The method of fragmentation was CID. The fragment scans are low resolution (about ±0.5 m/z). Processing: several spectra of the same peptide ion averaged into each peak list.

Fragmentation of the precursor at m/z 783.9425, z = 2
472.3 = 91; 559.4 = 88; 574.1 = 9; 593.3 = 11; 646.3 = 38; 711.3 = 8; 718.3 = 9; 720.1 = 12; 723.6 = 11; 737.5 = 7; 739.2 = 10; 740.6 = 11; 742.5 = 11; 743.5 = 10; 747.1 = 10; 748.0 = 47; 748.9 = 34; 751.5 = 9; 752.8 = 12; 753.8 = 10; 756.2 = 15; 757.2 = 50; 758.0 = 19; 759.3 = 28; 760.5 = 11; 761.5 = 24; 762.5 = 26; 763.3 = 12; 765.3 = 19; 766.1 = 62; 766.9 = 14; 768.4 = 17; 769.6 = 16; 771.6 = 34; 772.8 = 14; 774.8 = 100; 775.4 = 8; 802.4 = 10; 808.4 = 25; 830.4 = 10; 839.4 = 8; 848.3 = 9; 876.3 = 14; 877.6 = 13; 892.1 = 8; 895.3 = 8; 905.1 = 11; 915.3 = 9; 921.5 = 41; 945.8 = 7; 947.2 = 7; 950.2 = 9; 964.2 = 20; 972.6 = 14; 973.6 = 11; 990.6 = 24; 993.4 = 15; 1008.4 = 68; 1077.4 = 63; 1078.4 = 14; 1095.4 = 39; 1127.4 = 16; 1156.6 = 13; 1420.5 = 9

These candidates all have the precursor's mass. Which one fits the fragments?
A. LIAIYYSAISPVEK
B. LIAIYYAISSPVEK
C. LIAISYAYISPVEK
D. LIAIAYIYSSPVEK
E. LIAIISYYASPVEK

Option B: LIAIYYAISSPVEK. Matched ions (b and y): 12 for A, 14 for B, 7 for C, 9 for D and 7 for E.

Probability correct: 99%
Fragment matches: y4+ = 472.3 | y5+ = 559.4 | b5+ = 574.1 | y6+ = 646.3 | b6+ = 737.5 | y7+ = 759.3 | precursor-H2O++ = 774.8 | b7+ = 808.4 | y8+ = 830.4 | b8+ = 921.5 | b9-H2O+ = 990.6 | y9+ = 993.4 | b9+ = 1008.4 | b10+ = 1095.4 | y10+ = 1156.6